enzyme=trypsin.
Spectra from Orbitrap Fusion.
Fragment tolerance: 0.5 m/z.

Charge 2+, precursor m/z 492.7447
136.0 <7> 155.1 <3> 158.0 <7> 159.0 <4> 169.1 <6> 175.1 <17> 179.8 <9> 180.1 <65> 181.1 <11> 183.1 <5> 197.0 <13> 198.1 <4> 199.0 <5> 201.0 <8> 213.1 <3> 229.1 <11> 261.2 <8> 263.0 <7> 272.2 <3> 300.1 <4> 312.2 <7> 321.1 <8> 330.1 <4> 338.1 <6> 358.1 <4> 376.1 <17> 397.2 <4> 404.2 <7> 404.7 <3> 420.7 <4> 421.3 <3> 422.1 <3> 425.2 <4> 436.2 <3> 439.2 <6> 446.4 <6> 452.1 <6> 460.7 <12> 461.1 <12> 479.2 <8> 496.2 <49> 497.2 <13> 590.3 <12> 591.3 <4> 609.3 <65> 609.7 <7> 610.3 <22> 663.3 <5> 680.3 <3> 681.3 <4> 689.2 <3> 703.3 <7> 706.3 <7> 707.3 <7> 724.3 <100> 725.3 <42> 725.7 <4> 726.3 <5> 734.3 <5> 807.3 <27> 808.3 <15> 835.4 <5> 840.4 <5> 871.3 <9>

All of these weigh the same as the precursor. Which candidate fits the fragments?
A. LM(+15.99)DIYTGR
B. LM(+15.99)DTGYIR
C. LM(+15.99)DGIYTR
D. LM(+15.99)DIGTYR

D, peptide LM(+15.99)DIGTYR. b and y ions matched in the spectrum: 8 for A, 7 for B, 8 for C and 10 for D.

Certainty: secure
Labelled peaks: [(724.3, "y6"), (609.3, "y5"), (496.2, "y4"), (725.3, "y6 isotope"), (376.1, "b3"), (175.1, "y1"), (497.2, "y4 isotope"), (461.1, "a4"), (871.3, "y7"), (261.2, "b2"), (321.1, "y2-NH3"), (479.2, "y4-NH3"), (706.3, "y6-H2O"), (136.0, "imm(Y)"), (158.0, "y1-NH3"), (439.2, "y3"), (338.1, "y2"), (358.1, "b3-H2O"), (422.1, "y3-NH3"), (436.2, "y7++")]